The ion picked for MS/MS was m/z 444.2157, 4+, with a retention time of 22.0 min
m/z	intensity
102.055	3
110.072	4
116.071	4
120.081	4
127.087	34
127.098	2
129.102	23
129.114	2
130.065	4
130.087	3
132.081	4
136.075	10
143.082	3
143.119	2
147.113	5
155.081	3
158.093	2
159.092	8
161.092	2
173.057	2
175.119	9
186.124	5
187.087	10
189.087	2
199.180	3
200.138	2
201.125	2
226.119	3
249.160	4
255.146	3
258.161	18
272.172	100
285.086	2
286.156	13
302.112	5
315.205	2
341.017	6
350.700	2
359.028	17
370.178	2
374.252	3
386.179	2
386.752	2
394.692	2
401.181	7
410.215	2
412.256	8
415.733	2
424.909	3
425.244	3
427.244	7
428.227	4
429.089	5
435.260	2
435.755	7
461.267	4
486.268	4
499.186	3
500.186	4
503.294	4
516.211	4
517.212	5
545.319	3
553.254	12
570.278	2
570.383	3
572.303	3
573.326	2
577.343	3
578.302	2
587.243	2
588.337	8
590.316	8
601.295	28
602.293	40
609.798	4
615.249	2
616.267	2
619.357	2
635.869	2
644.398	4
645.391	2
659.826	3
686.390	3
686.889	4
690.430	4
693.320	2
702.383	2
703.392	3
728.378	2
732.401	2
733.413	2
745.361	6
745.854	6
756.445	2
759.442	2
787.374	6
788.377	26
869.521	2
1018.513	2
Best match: LGNGNYHEWIEGKEK - strong
Calculated monoisotopic mass: 1772.8482 Da; Precursor error: -8.2 ppm; Backbone bonds with an ion: 8 of 14; Stretches of unproven order: L1-N3, G4-N5, E8-W9, G12-E14
Peaks accounted for: imm. E (102.055), imm. H (110.072), y1-H2O (129.102), y1-NH3 (130.087), imm. Y (136.075), a2 (143.119), y1 (147.113), imm. W (159.092), y4 (461.267), y5-H2O (572.303), y9++ (578.302), y5 (590.316), y10++ (659.826), y6 (703.392), y12++ (745.361), y8 (1018.513)
Another precursor seems to contribute: VWDVDPR (2+), giving y1 (175.119), y2 (272.172), b2 (286.156), b3 (401.181), y4 (486.268), y5 (601.295), y6 (787.374)

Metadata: Sample source (organism): Akkermansia muciniphila ATCC BAA-835. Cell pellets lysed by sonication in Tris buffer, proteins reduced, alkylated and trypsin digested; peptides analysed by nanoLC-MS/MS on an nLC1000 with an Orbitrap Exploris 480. Conditions of this sample: strain: MucT (ATCC BAA-835); material: cells; medium: basal medium; treatment: vehicle control; time: 12 h. The peptides come from proteins digested with trypsin. Instrument: Orbitrap Exploris 480 (fragmentation by HCD).